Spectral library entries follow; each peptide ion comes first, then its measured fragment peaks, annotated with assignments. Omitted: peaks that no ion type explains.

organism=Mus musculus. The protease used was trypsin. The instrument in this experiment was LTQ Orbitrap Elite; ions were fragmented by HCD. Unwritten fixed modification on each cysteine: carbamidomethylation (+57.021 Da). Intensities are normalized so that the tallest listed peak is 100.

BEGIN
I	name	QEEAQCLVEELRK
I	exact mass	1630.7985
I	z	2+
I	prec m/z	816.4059
M/Z rel_int ion
230.113 23 a2
240.096 19 b2-H2O
241.081 33 b2-NH3
258.109 22 b2
369.137 24 b3-H2O
370.124 43 b3-NH3
441.162 25 b4-NH3
545.342 18 y4
674.380 52 y5
773.456 57 y6
807.399 53 prec-H2O^2
886.539 34 y7
1046.568 100 y8
1157.596 25 y9-NH3
1174.619 45 y9
1245.675 44 y10
1374.710 44 y11
END
ID confidence: very strong

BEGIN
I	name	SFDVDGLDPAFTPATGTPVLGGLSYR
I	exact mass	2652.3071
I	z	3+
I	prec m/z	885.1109
M/Z rel_int ion
120.081 29 Imm-F
136.075 6 Imm-Y
141.102 10 internal PA-CO
159.076 6 internal TG
169.097 24 internal PA
169.133 17 internal PV-CO
171.113 5 internal GL
175.119 10 y1
187.108 10 internal DV-CO
197.128 14 internal PV
207.112 40 a2
215.102 6 internal DV
235.107 18 b2
263.102 8 internal FD
270.145 17 internal TPA
284.126 12 internal DPA
286.140 7 internal DGL
316.165 10 internal PAF
327.165 8 internal PATG
350.135 45 b3
387.152 5 internal DVDG
401.165 9 internal DGLD
417.213 8 internal PAFT
421.210 7 a4
425.217 5 y3
428.214 6 internal PATGT
431.193 9 b4-H2O
449.206 6 b4
481.276 8 y9^2
564.233 6 b5
577.313 18 y5-H2O
595.319 7 y5
652.344 42 y6
685.872 10 y14-H2O^2
716.327 10 b7-H2O
765.427 39 y7
849.365 8 b8
864.493 8 y8
961.546 100 y9
1017.438 6 b10
1062.601 9 y10
1119.613 20 y11
1202.640 6 y12-H2O
1220.656 13 y12
1291.700 7 y13
1370.737 24 y14-H2O
1388.757 31 y14
END
ID confidence: very strong

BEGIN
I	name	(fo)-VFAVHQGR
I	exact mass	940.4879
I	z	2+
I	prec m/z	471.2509
M/Z rel_int ion
110.071 18 Imm-H
112.087 2 Imm-R-NH3
120.081 100 Imm-F
158.092 3 y1-NH3
175.119 11 y1
186.087 2 internal QG
191.118 3 internal FA-CO
219.112 4 internal FA
232.140 13 y2
237.134 6 internal VH
247.144 5 a2
249.132 17 y4^2
257.128 8 b2-H2O
266.125 10 internal HQ
275.139 75 b2
298.667 3 y5^2
308.172 4 internal AVH
318.181 4 a3
328.165 1 b3-H2O
334.186 3 y6^2
342.188 2 y3-H2O
343.172 6 y3-NH3
346.176 25 b3
360.199 30 y3
365.193 3 internal VHQ
407.719 2 y7^2
436.230 2 internal AVHQ
480.231 8 y4-NH3
497.258 75 y4
579.300 4 y5-NH3
596.326 44 y5
650.335 3 y6-NH3
667.363 41 y6
814.431 2 y7
END
ID confidence: strong